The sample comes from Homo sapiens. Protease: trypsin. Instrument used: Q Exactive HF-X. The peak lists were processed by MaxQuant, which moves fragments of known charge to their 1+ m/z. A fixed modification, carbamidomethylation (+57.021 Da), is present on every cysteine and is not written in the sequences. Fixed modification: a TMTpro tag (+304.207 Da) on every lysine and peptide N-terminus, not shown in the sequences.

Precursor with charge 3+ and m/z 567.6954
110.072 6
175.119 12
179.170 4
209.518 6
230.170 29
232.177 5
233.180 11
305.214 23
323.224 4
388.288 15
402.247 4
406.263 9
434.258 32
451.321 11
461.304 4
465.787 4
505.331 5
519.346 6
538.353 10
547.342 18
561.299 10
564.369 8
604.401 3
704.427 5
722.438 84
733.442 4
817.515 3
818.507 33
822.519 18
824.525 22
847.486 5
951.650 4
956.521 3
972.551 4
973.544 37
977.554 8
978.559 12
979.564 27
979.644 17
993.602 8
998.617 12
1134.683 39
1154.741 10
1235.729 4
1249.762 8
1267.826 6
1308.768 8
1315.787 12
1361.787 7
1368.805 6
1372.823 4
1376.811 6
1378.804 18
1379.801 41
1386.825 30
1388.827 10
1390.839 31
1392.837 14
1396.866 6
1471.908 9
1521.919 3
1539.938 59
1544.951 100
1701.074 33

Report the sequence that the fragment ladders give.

The precursor m/z of 567.6954 at charge 3+ translates to a neutral mass of 1700.064 Da.

From a start of water plus a proton (19.018), the y ions read from the C-terminal end:
y1 451.321: +432.303 = K(+304.21)
y2 538.353: +87.032 = S
y4 722.438: +184.085 = possibly P + S (order not shown)
y5 1154.741: +432.303 = K(+304.21)
y6 1267.826: +113.085 = L/I
From the final y ion to the full peptide (MH+): 433.25 = E with the terminal +304.21

The b ladder begins at 1.007 (a proton) and is read from the N-terminus:
b1 434.258: +433.251 = E with the terminal +304.21
b2 547.342: +113.084 = L/I
b3 979.644: +432.302 = K(+304.21)

So far the sequence reads ELK<gap 184.085>SK, with masses in place of the unread parts. Mass does not tell L from I, so L stands for either.

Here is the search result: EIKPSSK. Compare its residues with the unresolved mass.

184.085 Da is PS, whose residues add up to 184.085.
Calculated mass 1700.065 Da; observed 1700.064 Da.

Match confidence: fairly high
Competing matches: ELKPSSK - very low
Labelled peaks, taking the likeliest candidate:
ion	m/z
y1	451.321
y2	538.353
y4	722.438
y5	1154.741
y6	1267.826
b1	434.258
b2	547.342
b3	979.644
y4-H2O	704.427
a1	406.263
a2	519.346
a3	951.650
precursor	1701.074
intact tag	305.214